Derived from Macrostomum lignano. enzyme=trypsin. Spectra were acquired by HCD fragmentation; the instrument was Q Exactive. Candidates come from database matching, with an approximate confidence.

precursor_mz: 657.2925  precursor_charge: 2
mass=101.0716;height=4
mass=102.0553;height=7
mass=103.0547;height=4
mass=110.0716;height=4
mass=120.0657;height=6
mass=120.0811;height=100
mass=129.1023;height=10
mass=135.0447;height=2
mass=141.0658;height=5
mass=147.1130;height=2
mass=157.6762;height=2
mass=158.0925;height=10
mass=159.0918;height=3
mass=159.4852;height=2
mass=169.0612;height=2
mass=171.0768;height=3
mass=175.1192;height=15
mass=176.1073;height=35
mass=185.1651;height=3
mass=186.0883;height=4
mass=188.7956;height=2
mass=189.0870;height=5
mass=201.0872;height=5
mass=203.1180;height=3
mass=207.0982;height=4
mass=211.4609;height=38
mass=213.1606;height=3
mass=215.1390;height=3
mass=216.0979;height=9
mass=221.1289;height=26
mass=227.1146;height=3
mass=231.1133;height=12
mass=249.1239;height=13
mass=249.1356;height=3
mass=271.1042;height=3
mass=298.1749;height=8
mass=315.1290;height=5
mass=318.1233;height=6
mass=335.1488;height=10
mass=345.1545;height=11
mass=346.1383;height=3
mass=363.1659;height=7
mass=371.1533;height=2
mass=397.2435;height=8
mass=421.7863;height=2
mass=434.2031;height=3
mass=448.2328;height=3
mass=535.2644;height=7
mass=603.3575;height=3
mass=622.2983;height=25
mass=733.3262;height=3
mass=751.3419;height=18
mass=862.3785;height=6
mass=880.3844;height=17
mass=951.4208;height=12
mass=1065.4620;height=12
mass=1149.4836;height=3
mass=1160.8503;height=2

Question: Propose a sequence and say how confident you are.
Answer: FTNAEESSIC[Carbamidomethyl]R [0.99]

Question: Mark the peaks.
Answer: 175.1192 is y1 +R, 335.1488 is y2 +C[Carbamidomethyl], 448.2328 is y3 +I, 535.2644 is y4 +S, 622.2983 is y5 +S, 751.3419 is y6 +E, 880.3844 is y7 +E, 951.4208 is y8 +A, 1065.4620 is y9 +N, 249.1239 is b2 +FT, 363.1659 is b3 +N, 434.2031 is b4 +A, 158.0925 is y1-NH3, 318.1233 is y2-NH3, 733.3262 is y6-H2O, 862.3785 is y7-H2O, 1149.4836 is y10-NH3, 231.1133 is b2-H2O, 345.1545 is b3-H2O, 346.1383 is b3-NH3, 221.1289 is a2, 186.0883 is int NA, 201.0872 is int AE, 216.0979 is int TN, 315.1290 is int NAE, 102.0553 is imm. E, 120.0811 is imm. F